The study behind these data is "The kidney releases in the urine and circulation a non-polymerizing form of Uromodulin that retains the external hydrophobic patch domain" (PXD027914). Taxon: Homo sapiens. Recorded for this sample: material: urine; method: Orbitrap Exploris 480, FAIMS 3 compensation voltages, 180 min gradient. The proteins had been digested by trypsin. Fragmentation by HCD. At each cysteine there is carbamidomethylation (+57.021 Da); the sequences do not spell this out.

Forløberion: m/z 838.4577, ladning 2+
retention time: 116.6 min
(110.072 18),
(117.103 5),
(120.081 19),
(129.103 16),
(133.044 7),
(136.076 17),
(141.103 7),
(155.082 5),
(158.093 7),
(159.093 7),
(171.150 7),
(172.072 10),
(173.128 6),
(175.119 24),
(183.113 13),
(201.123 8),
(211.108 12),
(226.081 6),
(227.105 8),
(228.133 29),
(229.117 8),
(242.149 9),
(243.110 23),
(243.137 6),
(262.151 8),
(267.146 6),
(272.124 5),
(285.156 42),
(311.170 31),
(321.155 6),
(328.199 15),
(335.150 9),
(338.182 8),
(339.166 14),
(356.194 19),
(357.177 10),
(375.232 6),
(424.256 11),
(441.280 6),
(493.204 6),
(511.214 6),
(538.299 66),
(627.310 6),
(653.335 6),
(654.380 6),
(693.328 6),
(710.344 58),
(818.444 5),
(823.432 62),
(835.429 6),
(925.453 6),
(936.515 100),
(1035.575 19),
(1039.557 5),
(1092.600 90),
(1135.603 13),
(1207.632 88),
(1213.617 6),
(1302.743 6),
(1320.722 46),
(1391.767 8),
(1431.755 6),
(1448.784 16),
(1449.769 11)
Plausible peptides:
1. LNGALDGVILGDYLSR | 99%
PTMs: none
Elemental formula: C74H122N20O24
Calculated monoisotopic mass: 1674.8941 Da
Precursor error: +4.0 ppm
Matched intensity: 77%
Backbone bonds with an ion: 14 of 15
Species: Homo sapiens
Termini: one end was not made by the enzyme
Labelled peaks: 136.076 is immonium Y; 158.093 is y1-NH3; 172.072 is int NG; 173.128 is int LS-CO; 175.119 is y1; 183.113 is int LS-H2O; 201.123 is int LS; 211.108 is b2-NH3; 228.133 is b2; 229.117 is int LD; 242.149 is int GAL; 243.110 is int NGA; 262.151 is y2; 267.146 is b3-H2O; 272.124 is int DGV; 285.156 is b3; 328.199 is a4; 338.182 is b4-H2O; 339.166 is b4-NH3; 356.194 is b4; 357.177 is int GALD; 375.232 is y3; 538.299 is y4; 653.335 is y5; 693.328 is y6-NH3; 710.344 is y6; 823.432 is y7; 936.515 is y8; 1035.575 is y9; 1092.600 is y10; 1207.632 is y11; 1320.722 is y12; 1391.767 is y13; 1431.755 is y14-NH3; 1448.784 is y14